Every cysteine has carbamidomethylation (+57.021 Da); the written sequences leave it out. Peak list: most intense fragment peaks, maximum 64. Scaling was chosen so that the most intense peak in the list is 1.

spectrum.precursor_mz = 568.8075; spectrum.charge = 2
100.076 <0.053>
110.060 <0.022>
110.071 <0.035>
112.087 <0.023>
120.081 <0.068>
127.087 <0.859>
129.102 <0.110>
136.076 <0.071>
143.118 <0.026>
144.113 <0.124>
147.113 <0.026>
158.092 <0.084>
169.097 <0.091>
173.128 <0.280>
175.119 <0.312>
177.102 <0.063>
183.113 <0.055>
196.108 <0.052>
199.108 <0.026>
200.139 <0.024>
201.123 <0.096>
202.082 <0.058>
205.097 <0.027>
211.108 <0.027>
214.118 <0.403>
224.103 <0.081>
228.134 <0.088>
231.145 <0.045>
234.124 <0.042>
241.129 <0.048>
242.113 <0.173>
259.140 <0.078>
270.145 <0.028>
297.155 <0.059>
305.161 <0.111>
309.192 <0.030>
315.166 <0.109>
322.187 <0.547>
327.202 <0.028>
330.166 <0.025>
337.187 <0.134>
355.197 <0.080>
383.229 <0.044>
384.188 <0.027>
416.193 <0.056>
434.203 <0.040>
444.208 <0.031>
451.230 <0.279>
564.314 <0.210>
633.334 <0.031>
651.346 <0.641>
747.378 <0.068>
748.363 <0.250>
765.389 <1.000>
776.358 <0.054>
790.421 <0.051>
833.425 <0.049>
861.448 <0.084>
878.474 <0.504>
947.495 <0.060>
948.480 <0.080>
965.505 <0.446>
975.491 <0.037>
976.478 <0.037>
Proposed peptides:
1. (+43.01)-KSLNSIEFR [99%]
Modifications: carbamylation on the N-terminus; Formula: C49H81N15O16; Precursor mass error: +1.6 ppm; Organism: Homo sapiens; Precursor neutral mass: 1135.600 Da; Order taken from the database: none
Fragment assignments:
y_1 +R: 175.119
y_2 +F: 322.187
y_3 +E: 451.230
y_4 +I: 564.314
y_5 +S: 651.346
y_6 +N: 765.389
y_7 +L: 878.474
y_8 +S: 965.505
b_2 +(+43.01)-KS: 259.140
y_1-17: 158.092
y_2-17: 305.161
y_3-17: 434.203
y_5-18: 633.334
y_6-18: 747.378
y_6-17: 748.363
y_7-17: 861.448
y_8-18: 947.495
y_8-17: 948.480
b_2-18: 241.129
b_2-17: 242.113
b_3-17: 355.197
a_1: 144.113
a_2: 231.145
int. SL-28: 173.128
int. SL-18: 183.113
int. LN-28: 200.139
int. SL: 201.123
int. NS: 202.082
int. LN: 228.134
int. SLN-18: 297.155
int. SLN: 315.166
int. SIE: 330.166
int. NSIE: 444.208
imm R-17: 112.087
imm F: 120.081

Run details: The material is from Homo sapiens. Sample details: clinical group: histologically normal; time: adult; material: CD4+ T cells; extract: SDS-PAGE gel protein fractionation; method: gel fractionation, LTQ Orbitrap Velos; fraction: 40. The digesting enzyme was trypsin. Note that fragmentation was by HCD.